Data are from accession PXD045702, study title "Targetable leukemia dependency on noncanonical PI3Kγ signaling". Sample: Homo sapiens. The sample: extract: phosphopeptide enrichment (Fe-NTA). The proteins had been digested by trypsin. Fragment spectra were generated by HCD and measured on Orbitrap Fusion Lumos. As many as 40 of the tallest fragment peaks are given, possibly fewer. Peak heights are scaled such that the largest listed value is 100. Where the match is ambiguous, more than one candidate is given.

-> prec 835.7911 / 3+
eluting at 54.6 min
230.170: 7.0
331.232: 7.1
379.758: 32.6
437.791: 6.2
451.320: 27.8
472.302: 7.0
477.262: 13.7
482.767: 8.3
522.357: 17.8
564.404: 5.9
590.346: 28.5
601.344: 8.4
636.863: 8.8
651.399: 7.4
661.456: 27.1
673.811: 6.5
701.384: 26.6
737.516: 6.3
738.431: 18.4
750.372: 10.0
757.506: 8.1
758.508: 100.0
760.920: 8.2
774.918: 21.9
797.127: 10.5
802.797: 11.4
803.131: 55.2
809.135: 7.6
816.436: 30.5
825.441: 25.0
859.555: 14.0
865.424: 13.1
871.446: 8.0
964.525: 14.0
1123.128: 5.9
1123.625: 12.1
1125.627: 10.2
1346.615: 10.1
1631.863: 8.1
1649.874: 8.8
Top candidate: (+304.21)-K(+304.21)HS(+79.97)EEAEFTPPLK(+304.21), 99%
PTMs: a TMTpro tag on the N-terminus, a TMTpro tag on K1, phosphorylation on S3 and a TMTpro tag on K13
Chemical formula: C92[13C]21H181N20[15N]6O34P
Theoretical neutral mass: 2504.3498 Da
Precursor mass error: +0.7 ppm
Backbone bonds with an ion: 8 of 12
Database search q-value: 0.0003
Order not shown by the fragments: S3-E7
Labelled peaks:
230.170: 7.0 = n/a
331.232: 7.1 = y3++
379.758: 32.6 = y4++
437.791: 6.2 = b2++
451.320: 27.8 = y1
472.302: 7.0 = b3-H3PO4++
477.262: 13.7 = n/a
482.767: 8.3 = n/a
522.357: 17.8 = n/a
564.404: 5.9 = y2
590.346: 28.5 = n/a
601.344: 8.4 = b5-H3PO4++
636.863: 8.8 = b6-H3PO4++
651.399: 7.4 = n/a
661.456: 27.1 = y3
673.811: 6.5 = n/a
701.384: 26.6 = b7-H3PO4++
737.516: 6.3 = b1
738.431: 18.4 = n/a
750.372: 10.0 = b7++
757.506: 8.1 = n/a
758.508: 100.0 = y4
760.920: 8.2 = n/a
774.918: 21.9 = b8-H3PO4++
797.127: 10.5 = n/a
802.797: 11.4 = n/a
803.131: 55.2 = precursor-H3PO4+++
809.135: 7.6 = n/a
816.436: 30.5 = n/a
825.441: 25.0 = b9-H3PO4++
859.555: 14.0 = y5
865.424: 13.1 = b9-H2O++
871.446: 8.0 = n/a
964.525: 14.0 = n/a
1123.128: 5.9 = n/a
1123.625: 12.1 = n/a
1125.627: 10.2 = n/a
1346.615: 10.1 = n/a
1631.863: 8.1 = n/a
1649.874: 8.8 = b9-H3PO4